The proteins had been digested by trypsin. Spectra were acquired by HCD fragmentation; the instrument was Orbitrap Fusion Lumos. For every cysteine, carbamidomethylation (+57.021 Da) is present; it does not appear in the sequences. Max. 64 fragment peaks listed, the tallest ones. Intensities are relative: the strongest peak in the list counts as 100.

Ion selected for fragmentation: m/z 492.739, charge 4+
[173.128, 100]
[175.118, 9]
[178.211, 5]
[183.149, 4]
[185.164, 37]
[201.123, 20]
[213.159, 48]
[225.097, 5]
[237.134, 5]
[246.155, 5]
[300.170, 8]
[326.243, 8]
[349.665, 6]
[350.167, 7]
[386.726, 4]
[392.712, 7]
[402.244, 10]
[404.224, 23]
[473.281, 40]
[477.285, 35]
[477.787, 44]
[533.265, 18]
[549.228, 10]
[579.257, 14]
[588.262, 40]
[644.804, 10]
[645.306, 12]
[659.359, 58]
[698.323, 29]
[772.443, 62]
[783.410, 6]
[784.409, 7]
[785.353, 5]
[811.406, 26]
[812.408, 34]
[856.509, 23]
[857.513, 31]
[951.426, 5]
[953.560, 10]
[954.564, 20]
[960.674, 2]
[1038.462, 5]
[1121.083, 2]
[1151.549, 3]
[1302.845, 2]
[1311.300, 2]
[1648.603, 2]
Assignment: HSVGFDRFNDLFESAAR (confidence 90%)
PTMs: none
Formula: C87H126N26O27
Calculated monoisotopic mass: 1966.9286 Da
Share of listed intensity explained: 16%
Cleavages seen: 7 of 16
Order not fixed by the main ion series: H1-S2, V3-D10, S14-A15
Annotation: b10++ (588.262), y4 (404.224), y5 (533.265), b10-H2O++ (579.257), b11++ isotope (645.306), b11++ (644.804), y1 (175.118), b2 (225.097), y2 (246.155), y10-H2O (1151.549)